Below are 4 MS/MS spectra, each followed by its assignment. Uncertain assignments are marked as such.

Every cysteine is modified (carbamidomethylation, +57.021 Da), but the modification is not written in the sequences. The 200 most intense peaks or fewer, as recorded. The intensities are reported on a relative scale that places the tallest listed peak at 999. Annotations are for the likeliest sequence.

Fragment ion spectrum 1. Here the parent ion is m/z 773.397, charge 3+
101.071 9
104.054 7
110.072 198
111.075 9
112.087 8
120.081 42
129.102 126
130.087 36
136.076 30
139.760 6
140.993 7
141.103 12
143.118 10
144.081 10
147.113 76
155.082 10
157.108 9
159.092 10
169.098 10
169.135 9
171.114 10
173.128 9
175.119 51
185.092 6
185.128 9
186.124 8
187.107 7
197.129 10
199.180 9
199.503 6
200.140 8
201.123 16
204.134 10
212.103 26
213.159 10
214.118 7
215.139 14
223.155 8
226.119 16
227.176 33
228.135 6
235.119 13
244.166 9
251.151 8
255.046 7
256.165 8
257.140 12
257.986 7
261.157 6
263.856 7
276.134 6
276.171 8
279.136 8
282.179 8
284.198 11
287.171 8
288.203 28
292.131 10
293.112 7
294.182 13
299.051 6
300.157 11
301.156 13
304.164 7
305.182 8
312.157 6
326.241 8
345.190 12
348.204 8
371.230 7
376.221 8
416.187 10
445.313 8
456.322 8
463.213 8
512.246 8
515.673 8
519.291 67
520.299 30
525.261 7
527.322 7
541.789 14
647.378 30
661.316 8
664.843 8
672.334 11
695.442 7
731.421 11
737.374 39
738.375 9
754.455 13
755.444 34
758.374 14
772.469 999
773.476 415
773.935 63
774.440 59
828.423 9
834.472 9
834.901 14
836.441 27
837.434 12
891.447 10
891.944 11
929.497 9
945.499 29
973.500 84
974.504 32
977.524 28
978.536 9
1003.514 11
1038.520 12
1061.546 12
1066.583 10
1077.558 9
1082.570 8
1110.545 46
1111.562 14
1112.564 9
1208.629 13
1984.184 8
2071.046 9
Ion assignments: 147.113 -> y1, 294.182 -> y2, 519.291 -> y5, 834.472 -> y8, 1208.629 -> y11, 737.374 -> b6, 836.441 -> b7, 973.500 -> b8, 129.102 -> y1-H2O, 130.087 -> y1-NH3, 276.171 -> y2-H2O, 664.843 -> y12-NH3²⁺, 834.901 -> b14-H2O²⁺, 891.447 -> b15-H2O²⁺, 945.499 -> a8, 141.103 -> int(AP-CO), 155.082 -> int(PG), 169.098 -> int(AP), 197.129 -> int(TL-H2O), 212.103 -> int(PN), 215.139 -> int(TL), 226.119 -> int(PGA), 235.119 -> int(HP), 276.134 -> int(GAF), 110.072 -> imm(H), 112.087 -> imm(R-NH3), 120.081 -> imm(F), 136.076 -> imm(Y), 159.092 -> imm(W), 111.075 -> imm(H) 13C, 520.299 -> y5 13C, 738.375 -> b6 13C, 891.944 -> b15-H2O²⁺ 13C, 974.504 -> b8 13C
Top hit: RPWAPEVHHPNYTTLPGAFK (highly likely)

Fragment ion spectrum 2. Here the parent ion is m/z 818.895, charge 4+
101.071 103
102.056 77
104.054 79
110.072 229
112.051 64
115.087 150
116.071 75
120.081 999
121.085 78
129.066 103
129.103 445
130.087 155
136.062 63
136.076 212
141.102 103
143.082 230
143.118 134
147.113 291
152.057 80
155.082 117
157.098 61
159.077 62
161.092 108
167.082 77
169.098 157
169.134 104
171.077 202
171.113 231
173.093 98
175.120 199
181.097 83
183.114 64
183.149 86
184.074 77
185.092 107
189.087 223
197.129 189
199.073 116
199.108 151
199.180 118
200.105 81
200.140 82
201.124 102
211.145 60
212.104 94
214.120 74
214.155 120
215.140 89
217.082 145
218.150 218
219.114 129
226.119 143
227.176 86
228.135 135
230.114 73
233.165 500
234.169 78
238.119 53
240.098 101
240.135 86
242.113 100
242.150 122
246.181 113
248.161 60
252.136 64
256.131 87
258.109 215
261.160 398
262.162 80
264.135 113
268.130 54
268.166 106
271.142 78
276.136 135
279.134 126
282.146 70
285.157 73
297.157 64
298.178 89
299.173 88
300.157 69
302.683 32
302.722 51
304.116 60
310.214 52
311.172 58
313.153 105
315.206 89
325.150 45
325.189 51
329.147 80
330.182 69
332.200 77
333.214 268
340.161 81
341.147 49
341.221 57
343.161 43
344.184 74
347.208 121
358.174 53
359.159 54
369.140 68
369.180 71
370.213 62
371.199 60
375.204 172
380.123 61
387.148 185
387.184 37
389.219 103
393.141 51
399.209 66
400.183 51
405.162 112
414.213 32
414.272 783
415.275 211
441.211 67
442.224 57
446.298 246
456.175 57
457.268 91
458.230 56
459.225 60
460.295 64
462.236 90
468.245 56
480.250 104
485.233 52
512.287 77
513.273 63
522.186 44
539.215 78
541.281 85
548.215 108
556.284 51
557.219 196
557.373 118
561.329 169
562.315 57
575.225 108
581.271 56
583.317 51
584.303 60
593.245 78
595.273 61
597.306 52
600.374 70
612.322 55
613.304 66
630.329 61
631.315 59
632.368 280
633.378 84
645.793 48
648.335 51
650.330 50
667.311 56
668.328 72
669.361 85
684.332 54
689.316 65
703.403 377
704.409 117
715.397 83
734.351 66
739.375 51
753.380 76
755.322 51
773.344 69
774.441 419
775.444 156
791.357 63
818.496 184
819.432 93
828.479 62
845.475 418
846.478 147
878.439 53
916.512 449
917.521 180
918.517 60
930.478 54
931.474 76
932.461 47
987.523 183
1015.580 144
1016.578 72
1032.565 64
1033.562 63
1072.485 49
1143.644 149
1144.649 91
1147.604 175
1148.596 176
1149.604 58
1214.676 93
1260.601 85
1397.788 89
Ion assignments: 147.113 -> y1, 246.181 -> y2, 333.214 -> y3, 446.298 -> y4, 561.329 -> y5, 632.368 -> y6, 703.403 -> y7, 774.441 -> y8, 845.475 -> y9, 916.512 -> y10, 1015.580 -> y11, 1143.644 -> y13, 1214.676 -> y14, 189.087 -> b2, 405.162 -> b4, 593.245 -> b6, 129.103 -> y1-H2O, 130.087 -> y1-NH3, 315.206 -> y3-H2O, 215.140 -> y4-NH3²⁺, 171.077 -> b2-H2O, 258.109 -> b3-H2O, 387.148 -> b4-H2O, 575.225 -> b6-H2O, 1072.485 -> b11-H3PO4, 161.092 -> a2, 200.105 -> int(AAG), 212.104 -> int(SAA-H2O), 214.120 -> int(AAA), 228.135 -> int(GAV), 230.114 -> int(SAA), 242.150 -> int(AVA), 271.142 -> int(AAGA), 282.146 -> int(TPT-H2O), 285.157 -> int(AAAA), 299.173 -> int(AGAV), 300.157 -> int(TPT), 304.116 -> int(SES), 329.147 -> int(AAAD), 380.123 -> int(PTT(+79.97)), 548.215 -> int(PTT(+79.97)PA), 102.056 -> imm(E), 120.081 -> imm(F), 121.085 -> imm(F) 13C, 704.409 -> y7 13C, 775.444 -> y8 13C, 846.478 -> y9 13C, 917.521 -> y10 13C, 918.517 -> y10 13C2, 1016.578 -> y11 13C, 1144.649 -> y13 13C
Top hit: STSESTPTPTT(+79.97)PAFAATATSAAGAVAAAAADLSVK (less likely) or STSESTPT(+79.97)PTTPAFAATATSAAGAVAAAAADLSVK (less likely) or STSESTPTPT(+79.97)TPAFAATATSAAGAVAAAAADLSVK (less likely)

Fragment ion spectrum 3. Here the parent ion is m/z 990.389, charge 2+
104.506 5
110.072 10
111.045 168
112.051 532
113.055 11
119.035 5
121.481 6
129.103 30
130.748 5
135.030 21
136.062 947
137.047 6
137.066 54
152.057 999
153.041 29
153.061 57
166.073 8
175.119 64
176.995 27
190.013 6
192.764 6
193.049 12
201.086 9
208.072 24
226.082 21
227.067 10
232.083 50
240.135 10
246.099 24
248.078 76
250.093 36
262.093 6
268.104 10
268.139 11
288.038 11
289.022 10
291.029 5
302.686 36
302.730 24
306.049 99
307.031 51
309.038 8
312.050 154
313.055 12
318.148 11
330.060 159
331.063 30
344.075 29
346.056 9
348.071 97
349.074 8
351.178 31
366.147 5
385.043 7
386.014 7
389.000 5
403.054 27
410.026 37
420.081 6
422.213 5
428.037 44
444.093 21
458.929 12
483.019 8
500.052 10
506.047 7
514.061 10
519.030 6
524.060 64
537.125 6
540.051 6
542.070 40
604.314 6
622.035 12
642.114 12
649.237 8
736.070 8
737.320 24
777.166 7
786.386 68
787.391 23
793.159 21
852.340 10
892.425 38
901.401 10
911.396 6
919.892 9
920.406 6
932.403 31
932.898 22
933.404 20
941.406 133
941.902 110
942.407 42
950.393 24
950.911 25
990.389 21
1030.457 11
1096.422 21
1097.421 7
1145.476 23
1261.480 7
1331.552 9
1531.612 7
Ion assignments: 175.119 -> y1, 786.386 -> y8, 1030.457 -> y10, 1145.476 -> y11, 1331.552 -> y13, 1531.612 -> y15, 268.139 -> b2, 649.237 -> b5, 351.178 -> b3-H3PO4, 422.213 -> b4-H3PO4, 737.320 -> b7-H3PO4, 852.340 -> b8-H3PO4, 1096.422 -> b10-H3PO4, 941.406 -> prec-H3PO4²⁺, 990.389 -> prec²⁺, 110.072 -> imm(H), 787.391 -> y8 13C, 941.902 -> prec-H3PO4²⁺ 13C, 942.407 -> prec-H3PO4²⁺ 13C2, 1097.421 -> b10-H3PO4 13C
Top hit: (-17.03)-QRT(+79.97)AEADDEDGAGTTSHR (highly likely)

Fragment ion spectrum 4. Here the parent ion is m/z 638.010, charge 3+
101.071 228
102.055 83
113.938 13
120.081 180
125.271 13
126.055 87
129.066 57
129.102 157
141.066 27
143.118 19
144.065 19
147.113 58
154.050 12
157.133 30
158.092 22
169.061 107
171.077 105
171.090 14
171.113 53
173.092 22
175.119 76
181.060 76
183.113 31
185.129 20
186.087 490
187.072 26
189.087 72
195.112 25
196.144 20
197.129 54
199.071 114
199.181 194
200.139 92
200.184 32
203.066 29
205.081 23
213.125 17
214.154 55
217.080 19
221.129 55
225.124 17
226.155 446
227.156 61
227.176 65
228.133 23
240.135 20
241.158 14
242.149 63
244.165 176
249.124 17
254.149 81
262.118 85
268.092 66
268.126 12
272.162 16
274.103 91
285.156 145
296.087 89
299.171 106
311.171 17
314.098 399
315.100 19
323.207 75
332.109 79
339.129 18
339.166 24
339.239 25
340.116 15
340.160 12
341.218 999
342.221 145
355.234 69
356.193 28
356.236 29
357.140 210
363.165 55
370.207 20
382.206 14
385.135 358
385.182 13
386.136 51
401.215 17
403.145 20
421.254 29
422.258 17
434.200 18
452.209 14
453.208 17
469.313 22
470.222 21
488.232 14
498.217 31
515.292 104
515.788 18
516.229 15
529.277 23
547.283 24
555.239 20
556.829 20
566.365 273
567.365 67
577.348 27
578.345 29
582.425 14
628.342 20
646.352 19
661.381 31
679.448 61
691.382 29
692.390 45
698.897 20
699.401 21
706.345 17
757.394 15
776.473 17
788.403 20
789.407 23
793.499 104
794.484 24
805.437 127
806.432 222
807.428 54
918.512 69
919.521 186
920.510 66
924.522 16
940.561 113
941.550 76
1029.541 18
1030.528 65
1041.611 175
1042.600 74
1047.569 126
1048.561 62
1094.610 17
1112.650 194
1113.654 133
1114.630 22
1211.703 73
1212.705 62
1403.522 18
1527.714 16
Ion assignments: 147.113 -> y1, 244.165 -> y2, 341.218 -> y3, 171.113 -> y3²⁺, 469.313 -> y4, 566.365 -> y5, 679.448 -> y6, 793.499 -> y7, 940.561 -> y8, 1041.611 -> y9, 1112.650 -> y10, 556.829 -> y10²⁺, 1211.703 -> y11, 698.897 -> y13²⁺, 217.080 -> b2, 332.109 -> b3, 403.145 -> b4, 516.229 -> b5, 129.102 -> y1-H2O, 226.155 -> y2-H2O, 323.207 -> y3-H2O, 776.473 -> y7-NH3, 661.381 -> y12-H2O²⁺, 199.071 -> b2-H2O, 314.098 -> b3-H2O, 385.135 -> b4-H2O, 498.217 -> b5-H2O, 555.239 -> b6-H2O, 102.055 -> a1, 189.087 -> a2, 488.232 -> a5, 157.133 -> int(AL-CO), 158.092 -> int(GQ-CO), 173.092 -> int(AT), 185.129 -> int(AL), 186.087 -> int(GQ), 187.072 -> int(DA), 195.112 -> int(PP), 200.139 -> int(QV-CO), 203.066 -> int(SD), 221.129 -> int(TF-CO), 228.133 -> int(QV), 242.149 -> int(ALG), 249.124 -> int(TF), 254.149 -> int(VAT-H2O), 262.118 -> int(FN), 272.162 -> int(VAT), 274.103 -> int(SDA), 285.156 -> int(GQV), 299.171 -> int(LGQ), 339.239 -> int(LPK), 356.193 -> int(GQVA), 363.165 -> int(TFN), 370.207 -> int(ALGQ), 434.200 -> int(ATFN), 101.071 -> imm(Q), 120.081 -> imm(F), 227.156 -> y2-H2O 13C, 315.100 -> b3-H2O 13C, 342.221 -> y3 13C, 386.136 -> b4-H2O 13C, 567.365 -> y5 13C, 699.401 -> y13²⁺ 13C, 1113.654 -> y10 13C, 1212.705 -> y11 13C
Top hit: ESDALGQVATFNLPKPPK (almost certain)

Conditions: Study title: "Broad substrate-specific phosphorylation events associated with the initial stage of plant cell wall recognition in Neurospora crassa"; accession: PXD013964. The biological source of the sample is Neurospora crassa. The study asks how Neurospora crassa changes protein phosphorylation in the first minutes after sensing plant cell wall-related sugars. Sucrose-grown wild-type mycelium was starved briefly, then shifted for 2 min to D-galacturonic acid plus L-rhamnose, D-glucose, D-xylose, cellobiose or glucomannodextrins, or kept for 1 h without carbon, with 4 biological replicates. Global proteome and IMAC-enriched phosphoproteome were measured label-free. Digested with trypsin. Run on Q Exactive.